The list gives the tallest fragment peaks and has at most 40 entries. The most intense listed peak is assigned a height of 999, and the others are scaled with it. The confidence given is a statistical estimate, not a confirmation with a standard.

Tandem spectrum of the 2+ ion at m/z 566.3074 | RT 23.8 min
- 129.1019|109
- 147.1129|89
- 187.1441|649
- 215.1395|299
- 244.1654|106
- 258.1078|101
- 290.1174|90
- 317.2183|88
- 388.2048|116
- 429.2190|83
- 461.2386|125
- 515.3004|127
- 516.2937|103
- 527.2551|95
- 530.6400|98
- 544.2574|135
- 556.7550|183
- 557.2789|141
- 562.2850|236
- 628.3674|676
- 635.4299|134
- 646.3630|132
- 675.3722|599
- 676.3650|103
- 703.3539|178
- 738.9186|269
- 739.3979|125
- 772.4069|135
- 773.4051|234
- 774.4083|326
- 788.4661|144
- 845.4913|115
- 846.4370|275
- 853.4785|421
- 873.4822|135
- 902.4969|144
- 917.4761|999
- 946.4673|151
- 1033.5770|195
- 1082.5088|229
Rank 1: TIAAM(ox)PVDVAK
Probability correct: 99%
Modifications: oxidation on M5
Chemical formula: C49H86N12O16S
Calculated mass: 1130.6005 Da
Mass error: -0.3 ppm
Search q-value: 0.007
Source protein: Hsp90 co-chaperone Cdc37 (Cdc37, Q24276)
Measured neutral mass: 1130.600 Da
Residues whose order the peaks leave open: T1-I2, P6-D8, V9-A10
Peak labels: 917.4761 y9, 628.3674 y6, 187.1441 a2, 853.4785 y9-CH4SO, 215.1395 b2, 846.4370 y8, 388.2048 y7^2, 129.1019 y1-H2O, 290.1174 internal AAM(ox), 147.1129 y1, 317.2183 y3

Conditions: Origin (species): Drosophila melanogaster. Recorded for this sample: strain: S2 cells; material: nuclear extract; extract: immunoprecipitation eluate. Proteolysis: trypsin. The measurements were made on Orbitrap Fusion Lumos.